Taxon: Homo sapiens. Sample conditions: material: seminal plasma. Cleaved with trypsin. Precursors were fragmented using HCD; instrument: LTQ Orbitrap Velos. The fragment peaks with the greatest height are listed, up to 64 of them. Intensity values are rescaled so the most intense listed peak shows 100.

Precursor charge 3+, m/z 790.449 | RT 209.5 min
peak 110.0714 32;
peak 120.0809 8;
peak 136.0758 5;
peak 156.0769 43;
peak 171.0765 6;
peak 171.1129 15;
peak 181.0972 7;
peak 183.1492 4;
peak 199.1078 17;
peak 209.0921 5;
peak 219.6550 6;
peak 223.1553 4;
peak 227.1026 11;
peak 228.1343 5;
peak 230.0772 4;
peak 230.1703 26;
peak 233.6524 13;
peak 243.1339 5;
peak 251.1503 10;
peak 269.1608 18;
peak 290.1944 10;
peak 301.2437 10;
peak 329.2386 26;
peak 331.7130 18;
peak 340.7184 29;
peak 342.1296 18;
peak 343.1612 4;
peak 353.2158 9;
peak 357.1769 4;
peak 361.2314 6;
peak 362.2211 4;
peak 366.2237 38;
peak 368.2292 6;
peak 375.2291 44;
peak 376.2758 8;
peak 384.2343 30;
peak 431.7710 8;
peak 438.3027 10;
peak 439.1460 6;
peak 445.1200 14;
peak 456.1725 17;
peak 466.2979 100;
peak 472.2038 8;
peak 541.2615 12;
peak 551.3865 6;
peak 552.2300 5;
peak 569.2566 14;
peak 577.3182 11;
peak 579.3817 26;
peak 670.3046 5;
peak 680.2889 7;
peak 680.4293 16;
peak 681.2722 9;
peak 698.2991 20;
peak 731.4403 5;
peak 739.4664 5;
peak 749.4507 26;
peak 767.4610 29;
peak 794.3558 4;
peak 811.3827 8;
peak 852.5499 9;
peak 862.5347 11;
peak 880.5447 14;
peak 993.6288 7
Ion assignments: 110.07 (imm. H), 156.08 (y1+), 171.11 (internal PT-CO), 181.10 (internal PT-H2O), 199.11 (internal PT), 209.09 (internal PE-H2O), 227.10 (internal PE), 228.13 (internal NL), 230.08 (internal DN), 230.17 (tag ion), 233.65 (b2++), 243.13 (internal LE), 251.15 (y2-H2O+), 269.16 (y2+), 290.19 (b3++), 301.24 (a1+), 329.24 (b1+), 331.71 (b4-H2O++), 340.72 (b4++), 342.13 (internal PED), 343.16 (internal DNL), 353.22 (y6-H2O++), 357.18 (internal NLE), 362.22 (y6++), 368.23 (y3+), 375.23 (b5-H2O++), 384.23 (b5++), 431.77 (b6-H2O++), 438.30 (a2+), 456.17 (internal PEDN), 466.30 (b2+), 472.20 (internal EDNL), 551.39 (a3+), 569.26 (internal PEDNL), 579.38 (b3+), 680.43 (b4+), 698.30 (internal PEDNLE), 739.47 (a5+), 749.45 (b5-H2O+), 767.46 (b5+), 852.55 (a6+), 862.53 (b6-H2O+), 880.54 (b6+), 993.63 (b7+)
Rank 1: [TMT6plex]-VHITSLLPTPEDNLEIVLH (0.99)
Molecular formula: C105[13C]4H178N25[15N]O32
Cleavages seen: 11 of 18
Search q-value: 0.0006
Protein: Glycodelin (PAEP, P09466)
Position in protein: 59-77
Termini: one end was not made by the enzyme